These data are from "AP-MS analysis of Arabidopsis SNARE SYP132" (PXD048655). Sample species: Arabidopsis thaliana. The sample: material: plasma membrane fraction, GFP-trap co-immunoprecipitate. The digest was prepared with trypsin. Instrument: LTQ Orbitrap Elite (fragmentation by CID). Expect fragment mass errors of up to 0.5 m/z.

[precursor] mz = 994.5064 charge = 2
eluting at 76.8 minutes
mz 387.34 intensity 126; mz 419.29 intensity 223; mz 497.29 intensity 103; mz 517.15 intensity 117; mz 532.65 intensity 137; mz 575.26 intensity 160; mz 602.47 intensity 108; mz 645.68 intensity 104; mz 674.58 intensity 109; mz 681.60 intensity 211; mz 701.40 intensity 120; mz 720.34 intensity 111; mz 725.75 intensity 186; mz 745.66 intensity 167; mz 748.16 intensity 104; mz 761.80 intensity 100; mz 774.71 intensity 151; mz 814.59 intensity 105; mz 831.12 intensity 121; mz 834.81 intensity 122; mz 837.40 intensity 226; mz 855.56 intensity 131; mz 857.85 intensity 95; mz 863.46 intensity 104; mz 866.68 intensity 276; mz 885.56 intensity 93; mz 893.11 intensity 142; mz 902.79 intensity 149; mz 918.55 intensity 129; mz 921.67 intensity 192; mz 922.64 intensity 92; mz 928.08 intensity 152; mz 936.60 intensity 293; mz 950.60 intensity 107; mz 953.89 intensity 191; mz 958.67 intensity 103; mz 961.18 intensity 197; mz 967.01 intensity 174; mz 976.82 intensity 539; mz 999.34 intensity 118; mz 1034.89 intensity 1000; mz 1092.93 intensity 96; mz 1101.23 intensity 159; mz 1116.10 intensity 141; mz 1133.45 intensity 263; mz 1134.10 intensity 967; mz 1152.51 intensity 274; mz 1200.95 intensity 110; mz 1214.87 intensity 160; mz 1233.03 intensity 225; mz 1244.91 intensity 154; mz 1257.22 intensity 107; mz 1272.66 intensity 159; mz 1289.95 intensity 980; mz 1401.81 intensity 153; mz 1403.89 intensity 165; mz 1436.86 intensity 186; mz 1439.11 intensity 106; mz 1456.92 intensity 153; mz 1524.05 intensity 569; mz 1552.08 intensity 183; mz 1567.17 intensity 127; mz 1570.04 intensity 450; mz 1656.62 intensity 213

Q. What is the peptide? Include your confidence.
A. SDVYSFGVVLM[Oxidation]ELLSGQK
Estimated probability: 0.99
Alternatives: none close

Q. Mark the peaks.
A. y(4) = 419.29, y(5) = 532.65, y(6) = 645.68, y(7) = 774.71, y(8) = 921.67, y(9) = 1034.89, y(10) = 1134.10, y(11) = 1233.03, y(12) = 1289.95, y(13) = 1436.86, y(14) = 1524.05, b(8) = 855.56, b(11) = 1214.87, b(13) = 1456.92, b(14) = 1570.04, b(6)-H2O = 681.60, b(9)-H2O = 936.60, b(14)-H2O = 1552.08, y(8) 13C = 922.64

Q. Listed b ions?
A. b8, b11, b13 and b14.

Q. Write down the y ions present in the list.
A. y4, y5, y6, y7, y8, y9, y10, y11, y12, y13 and y14.